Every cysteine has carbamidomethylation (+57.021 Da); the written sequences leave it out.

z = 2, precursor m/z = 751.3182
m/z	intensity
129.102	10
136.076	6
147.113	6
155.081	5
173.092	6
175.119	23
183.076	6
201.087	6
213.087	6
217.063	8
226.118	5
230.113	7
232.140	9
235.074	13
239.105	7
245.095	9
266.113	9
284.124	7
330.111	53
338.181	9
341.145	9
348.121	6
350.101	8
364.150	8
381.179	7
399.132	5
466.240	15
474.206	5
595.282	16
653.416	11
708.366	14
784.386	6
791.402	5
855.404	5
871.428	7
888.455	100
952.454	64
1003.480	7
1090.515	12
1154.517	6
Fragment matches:
175.119	y1 +R
338.181	y2 +Y
466.240	y3 +Q
595.282	y4 +E
708.366	y5 +L
855.404	y6 +M[Oxidation]
952.454	y7 +P
1154.517	y9 +SD
201.087	b2 +EA
348.121	b3 +M[Oxidation]
791.402	y6-64
888.455	y7-64
1003.480	y8-64
1090.515	y9-64
183.076	b2-18
284.124	b3-64
330.111	b3-18
173.092	a2
213.087	internal DP
217.063	internal M[Oxidation]S-18
235.074	internal M[Oxidation]S
245.095	internal PM[Oxidation]
350.101	internal M[Oxidation]SD
136.076	imm. Y
Possible sequences:
1) EAM[Oxidation]SDPM[Oxidation]LEQYR (99%)
Modified residues: oxidation on M3 and oxidation on M7
Formula: C61H96N16O24S2
Theoretical neutral mass: 1500.6225 Da
Precursor mass error: -0.4 ppm
Share of listed intensity explained: 78%
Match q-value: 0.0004
Observed mass: 1500.622 Da

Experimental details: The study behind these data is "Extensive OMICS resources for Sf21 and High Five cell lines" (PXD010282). Species listed for the study: Spodoptera frugiperda and Trichoplusia ni. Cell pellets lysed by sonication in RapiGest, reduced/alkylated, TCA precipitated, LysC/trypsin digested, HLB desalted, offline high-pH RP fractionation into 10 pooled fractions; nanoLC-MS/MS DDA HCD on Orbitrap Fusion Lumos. Conditions of this sample: strain: Sf21; material: cells; extract: tryptic peptides, high pH reversed-phase prefractionated; method: MaxQuant Andromeda peak list, HCD FTMS. The proteins underwent trypsin digestion. Peaks come from MaxQuant's processed lists, in which most multiply charged fragments are given as 1+.